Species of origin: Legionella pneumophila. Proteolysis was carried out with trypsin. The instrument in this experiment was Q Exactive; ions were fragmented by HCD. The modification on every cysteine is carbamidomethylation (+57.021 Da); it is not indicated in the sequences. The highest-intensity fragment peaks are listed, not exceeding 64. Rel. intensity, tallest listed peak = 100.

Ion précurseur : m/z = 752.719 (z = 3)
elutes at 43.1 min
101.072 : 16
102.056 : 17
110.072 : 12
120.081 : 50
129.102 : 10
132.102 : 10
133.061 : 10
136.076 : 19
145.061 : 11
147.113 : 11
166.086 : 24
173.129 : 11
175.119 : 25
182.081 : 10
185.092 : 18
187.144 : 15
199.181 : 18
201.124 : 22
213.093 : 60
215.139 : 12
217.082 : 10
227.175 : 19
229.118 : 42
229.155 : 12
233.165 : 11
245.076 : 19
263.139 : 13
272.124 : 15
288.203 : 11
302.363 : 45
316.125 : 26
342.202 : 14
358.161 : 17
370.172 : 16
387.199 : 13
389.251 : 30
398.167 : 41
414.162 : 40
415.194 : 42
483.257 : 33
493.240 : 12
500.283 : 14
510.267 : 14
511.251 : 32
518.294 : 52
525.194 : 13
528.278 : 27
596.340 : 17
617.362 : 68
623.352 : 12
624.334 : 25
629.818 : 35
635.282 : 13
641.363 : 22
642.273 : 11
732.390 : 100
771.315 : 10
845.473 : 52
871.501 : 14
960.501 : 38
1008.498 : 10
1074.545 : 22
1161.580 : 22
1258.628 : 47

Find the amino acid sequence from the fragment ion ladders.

For precursor m/z 752.719 and charge 3+: neutral mass 2255.135 Da.

The y series is read from the C-terminus and starts from water plus a proton (19.018):
y1 175.119: +156.101 = R
y2 288.203: +113.084 = L/I
y3 389.251: +101.048 = T
y4 518.294: +129.043 = E
y5 617.362: +99.068 = V
y6 732.390: +115.028 = D
y7 845.473: +113.083 = L/I
y8 960.501: +115.028 = D
y9 1074.545: +114.044 = N
y10 1161.580: +87.035 = S
y11 1258.628: +97.048 = P
Interval from the last y ion to the full peptide (MH+): 997.51 = a gap that this step does not resolve

b ions read from the N-terminal end; the starting point is a proton (1.007):
b2 145.061: +144.054 = a gap that fits G + S (order open)
b4 316.125: +171.064 = a gap that fits G + N (order open)
b5 415.194: +99.069 = V
b6 528.278: +113.084 = L/I
b7 641.363: +113.085 = L/I

Given the precursor mass, the b ion at 641.363 and the y ion at 1258.628 break bonds that are 357.16 apart: a gap that this step does not resolve

So far the sequence reads [gap 144.054][gap 171.064]VLL[gap 357.16]PSNDLDVETLR, with masses in place of the unread parts. Each L may be isoleucine.

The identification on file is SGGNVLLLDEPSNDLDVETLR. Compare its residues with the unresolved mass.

- SG: calculated 144.053, observed 144.054
- GN: calculated 171.064, observed 171.064
- LDE: calculated 357.154, observed 357.16
Whole peptide: calculated 2255.128 Da, measured 2255.135.

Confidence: 99%
Marked peaks: 732.39: y6, 617.36: y5, 518.29: y4, 845.47: y7, 1258.63: y11, 229.12: internal LD, 415.19: b5, 398.17: b5-NH3, 414.16: internal PSND, 960.50: y8, 629.82: y11^2+, 511.25: b6-NH3, 389.25: y3, 528.28: b6, 316.13: b4, 624.33: b7-NH3, 175.12: y1, 641.36: b7, 201.12: internal LD-CO, 1161.58: y10, 1074.55: y9, 227.18: internal LL, 245.08: internal DE, 185.09: internal PS, 199.18: internal LL-CO, 102.06: imm(E), 358.16: internal LDE, 187.14: internal TL-CO, 510.27: b6-H2O, 500.28: y4-H2O, 342.20: internal LLD, 387.20: a5, 215.14: internal TL, 623.35: b7-H2O, 642.27: internal PSNDLD, 288.20: y2, 145.06: b2, 217.08: internal DE-CO